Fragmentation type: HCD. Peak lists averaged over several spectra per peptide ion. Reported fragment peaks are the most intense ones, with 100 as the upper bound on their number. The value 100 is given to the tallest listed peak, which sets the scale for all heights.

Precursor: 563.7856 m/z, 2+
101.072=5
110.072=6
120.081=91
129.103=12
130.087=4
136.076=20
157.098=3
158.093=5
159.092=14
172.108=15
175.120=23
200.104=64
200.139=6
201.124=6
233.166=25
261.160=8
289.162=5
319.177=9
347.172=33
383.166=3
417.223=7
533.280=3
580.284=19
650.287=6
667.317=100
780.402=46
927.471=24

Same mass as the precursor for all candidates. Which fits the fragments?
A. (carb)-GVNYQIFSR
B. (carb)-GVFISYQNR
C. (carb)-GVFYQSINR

Result: B, (carb)-GVFISYQNR. In terms of matched b and y ions, the counts are 3 for A, 9 for B and 6 for C.

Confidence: almost certain
Ion assignments:
  101.07 Q immonium
  120.08 F immonium
  136.08 Y immonium
  158.09 y1-NH3
  172.11 a2
  175.12 y1
  200.10 b2
  201.12 internal IS
  233.17 internal FI-CO
  261.16 internal FI
  289.16 y2
  319.18 a3
  347.17 b3
  417.22 y3
  580.28 y4
  650.29 y5-NH3
  667.32 y5
  780.40 y6
  927.47 y7